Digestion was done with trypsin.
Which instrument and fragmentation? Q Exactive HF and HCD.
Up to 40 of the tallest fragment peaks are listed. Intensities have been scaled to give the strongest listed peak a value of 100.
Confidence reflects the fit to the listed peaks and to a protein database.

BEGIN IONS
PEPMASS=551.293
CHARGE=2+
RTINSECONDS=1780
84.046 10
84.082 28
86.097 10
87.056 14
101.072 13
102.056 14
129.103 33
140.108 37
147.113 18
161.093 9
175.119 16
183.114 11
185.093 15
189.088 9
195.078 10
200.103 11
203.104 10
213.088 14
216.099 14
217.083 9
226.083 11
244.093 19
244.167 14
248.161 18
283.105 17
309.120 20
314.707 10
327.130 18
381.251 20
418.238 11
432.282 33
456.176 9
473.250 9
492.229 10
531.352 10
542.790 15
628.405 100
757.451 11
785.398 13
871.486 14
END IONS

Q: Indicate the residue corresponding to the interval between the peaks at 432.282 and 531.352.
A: The interval measures 99.070 and matches valine (V), residue mass 99.068.

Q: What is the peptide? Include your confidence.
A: ETNEPVK[Propionyl]TK - probable

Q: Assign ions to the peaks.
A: 84.046 (E-H2O immonium); 84.082 (K-NH3 immonium); 87.056 (N immonium); 102.056 (a1); 129.103 (y1-H2O); 147.113 (y1); 203.104 (a2); 213.088 (b2-H2O); 216.099 (int TN); 226.083 (int NE-H2O); 244.093 (int NE); 248.161 (y2); 314.707 (y5 2+); 327.130 (b3-H2O); 381.251 (int PVK[Propionyl]); 432.282 (y3); 456.176 (b4-H2O); 531.352 (y4); 628.405 (y5); 757.451 (y6); 871.486 (y7)

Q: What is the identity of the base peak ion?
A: That peak, m/z 628.405, is y5: the last 5 residues (PVKTK), charge 1+.

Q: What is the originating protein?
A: X-ray repair cross-complementing protein 6 (XRCC6, P12956), residues 291 to 299.